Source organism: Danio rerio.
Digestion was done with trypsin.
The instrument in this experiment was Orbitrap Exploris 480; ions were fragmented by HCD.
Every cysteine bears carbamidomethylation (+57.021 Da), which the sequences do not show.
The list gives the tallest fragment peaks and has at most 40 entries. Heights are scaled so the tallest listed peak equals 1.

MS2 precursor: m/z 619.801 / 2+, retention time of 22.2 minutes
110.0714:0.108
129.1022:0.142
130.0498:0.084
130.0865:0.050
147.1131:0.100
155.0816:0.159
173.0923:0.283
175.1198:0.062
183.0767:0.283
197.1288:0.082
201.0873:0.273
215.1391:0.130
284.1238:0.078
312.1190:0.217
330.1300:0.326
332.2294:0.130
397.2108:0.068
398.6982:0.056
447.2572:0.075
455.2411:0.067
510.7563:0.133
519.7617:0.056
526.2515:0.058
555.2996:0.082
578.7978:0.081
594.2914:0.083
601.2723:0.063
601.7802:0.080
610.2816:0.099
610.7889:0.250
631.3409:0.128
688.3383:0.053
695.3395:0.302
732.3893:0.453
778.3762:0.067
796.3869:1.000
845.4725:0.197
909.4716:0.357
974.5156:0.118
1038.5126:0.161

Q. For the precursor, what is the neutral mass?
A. From (m/z − 1.00728) × 2 we get 1237.587 Da.

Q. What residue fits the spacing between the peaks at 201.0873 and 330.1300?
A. Gap: 129.0427 | Match: glutamate (E) | Residue mass: 129.0426

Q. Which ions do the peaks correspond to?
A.
| m/z | ion |
|---|---|
| 147.1131 | y1+ +K |
| 332.2294 | y3+ +GK |
| 447.2572 | y4+ +D |
| 594.2914 | y5+ +M[Oxidation] |
| 695.3395 | y6+ +T |
| 796.3869 | y7+ +T |
| 398.6982 | y7++ |
| 909.4716 | y8+ +I |
| 455.2411 | y8++ |
| 1038.5126 | y9+ +E |
| 519.7617 | y9++ |
| 201.0873 | b2+ +EA |
| 330.1300 | b3+ +E |
| 129.1022 | y1-H2O+ |
| 130.0865 | y1-NH3+ |
| 631.3409 | y6-CH4SO+ |
| 732.3893 | y7-CH4SO+ |
| 778.3762 | y7-H2O+ |
| 845.4725 | y8-CH4SO+ |
| 974.5156 | y9-CH4SO+ |
| 510.7563 | y9-H2O++ |
| 183.0767 | b2-H2O+ |
| 312.1190 | b3-H2O+ |
| 526.2515 | b5-H2O+ |
| 173.0923 | a2+ |
| 197.1288 | int. IT-H2O |
| 215.1391 | int. IT |

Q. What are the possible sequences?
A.
1. EAEITTM[Oxidation]DGKK (0.99)

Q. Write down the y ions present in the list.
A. y1, y3, y4, y5, y6, y7, y8 and y9.

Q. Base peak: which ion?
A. The peak at m/z 796.3869 is assigned to y7+, which represents the last 7 residues (TTMDGKK), charge 1+.